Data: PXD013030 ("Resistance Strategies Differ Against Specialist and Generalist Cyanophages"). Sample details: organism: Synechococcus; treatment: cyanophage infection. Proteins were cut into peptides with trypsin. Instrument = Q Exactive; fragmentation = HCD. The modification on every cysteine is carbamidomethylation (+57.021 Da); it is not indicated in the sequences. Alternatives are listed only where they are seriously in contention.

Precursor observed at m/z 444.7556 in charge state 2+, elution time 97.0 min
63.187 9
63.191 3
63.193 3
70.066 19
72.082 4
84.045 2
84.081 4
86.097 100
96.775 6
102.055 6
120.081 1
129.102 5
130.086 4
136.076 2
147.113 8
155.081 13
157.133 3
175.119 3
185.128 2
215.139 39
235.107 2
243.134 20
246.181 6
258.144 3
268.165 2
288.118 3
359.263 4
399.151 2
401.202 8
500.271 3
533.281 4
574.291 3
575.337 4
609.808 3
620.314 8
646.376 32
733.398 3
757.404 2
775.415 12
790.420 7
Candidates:
#1 LEASELVK	0.99
PTMs: none; Calculated monoisotopic mass: 887.4964 Da; Precursor mass error: +0.3 ppm; Bond coverage: 7 of 7; Specificity: one end was not made by the enzyme; Residues the ladder does not order: none
Peak identities:
y(1) 147.113
y(2) 246.181
y(3) 359.263
y(5) 575.337
y(6) 646.376
y(7) 775.415
b(2) 243.134
b(4) 401.202
y(1)-H2O 129.102
y(1)-NH3 130.086
y(7)-H2O 757.404
a(2) 215.139
int. EAS 288.118
V immonium 72.082
E-H2O immonium 84.045
K-NH3 immonium 84.081
L/I immonium 86.097
E immonium 102.055